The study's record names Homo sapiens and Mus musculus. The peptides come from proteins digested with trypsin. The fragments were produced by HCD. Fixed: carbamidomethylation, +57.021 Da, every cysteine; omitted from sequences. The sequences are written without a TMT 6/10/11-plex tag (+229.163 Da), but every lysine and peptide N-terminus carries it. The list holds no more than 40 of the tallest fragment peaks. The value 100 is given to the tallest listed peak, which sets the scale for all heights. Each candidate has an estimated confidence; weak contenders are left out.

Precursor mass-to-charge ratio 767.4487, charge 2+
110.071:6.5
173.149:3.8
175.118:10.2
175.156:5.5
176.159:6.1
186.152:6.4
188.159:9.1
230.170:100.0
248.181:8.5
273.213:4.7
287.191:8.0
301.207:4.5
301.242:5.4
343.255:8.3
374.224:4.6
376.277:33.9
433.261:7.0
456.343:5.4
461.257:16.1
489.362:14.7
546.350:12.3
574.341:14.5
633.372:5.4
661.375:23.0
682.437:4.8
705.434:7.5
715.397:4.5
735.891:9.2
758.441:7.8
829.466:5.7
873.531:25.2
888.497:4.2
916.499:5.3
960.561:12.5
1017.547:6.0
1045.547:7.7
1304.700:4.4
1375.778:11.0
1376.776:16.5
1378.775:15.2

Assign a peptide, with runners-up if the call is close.
GSSLSPASELK
Match confidence: 99%

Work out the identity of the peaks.
cleaved tag = 230.170, y1 = 376.277, y6 = 873.531, b5 = 661.375, b3 = 461.257, y2 = 489.362, b4 = 574.341, y7 = 960.561, a4 = 546.350, b1 = 287.191, prec-H2O++ = 758.441, b9 = 1045.547, y4 = 705.434, a3 = 433.261, a9 = 1017.547, b7 = 829.466, b8 = 916.499, b2 = 374.224, a8 = 888.497